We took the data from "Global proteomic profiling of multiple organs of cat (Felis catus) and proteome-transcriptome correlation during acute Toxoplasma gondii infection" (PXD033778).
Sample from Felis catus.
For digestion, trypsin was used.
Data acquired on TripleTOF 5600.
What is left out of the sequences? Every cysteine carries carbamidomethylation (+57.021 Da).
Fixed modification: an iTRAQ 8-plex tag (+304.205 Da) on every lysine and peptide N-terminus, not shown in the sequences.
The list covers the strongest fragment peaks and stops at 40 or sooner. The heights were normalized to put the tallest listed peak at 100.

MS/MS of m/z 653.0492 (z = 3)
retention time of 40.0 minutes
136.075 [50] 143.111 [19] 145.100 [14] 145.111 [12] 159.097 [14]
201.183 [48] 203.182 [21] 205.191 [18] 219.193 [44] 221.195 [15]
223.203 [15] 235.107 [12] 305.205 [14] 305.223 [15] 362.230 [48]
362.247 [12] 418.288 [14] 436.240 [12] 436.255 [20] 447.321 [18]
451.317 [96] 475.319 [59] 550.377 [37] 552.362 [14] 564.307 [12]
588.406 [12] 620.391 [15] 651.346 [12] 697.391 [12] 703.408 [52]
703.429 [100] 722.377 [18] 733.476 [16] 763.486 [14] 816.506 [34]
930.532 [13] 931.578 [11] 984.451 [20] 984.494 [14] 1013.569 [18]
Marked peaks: 451.32 -> y1+; 550.38 -> y2+; 763.49 -> y4+; 362.23 -> b1+; 475.32 -> b2+; 588.41 -> b3+; 703.43 -> b4+; 816.51 -> b5+; 930.53 -> b6+; 1013.57 -> b7-H2O+; 447.32 -> a2+; 136.08 -> Imm-Y
Putative peptide: GILDLNTYNVVK
Match probability: 99%
Molecular formula: C75[13C]14H149N21[15N]2O25
Mass error: -12.6 ppm
Intensity explained: 49%
Backbone bonds with an ion: 9 of 11
Source protein: Phosphoinositide phospholipase C (PLCG2, A0ABI7WHM1)
Location: 928-939
Measured neutral mass: 1956.126 Da
Stretches of unproven order: T7-Y8, N9-V10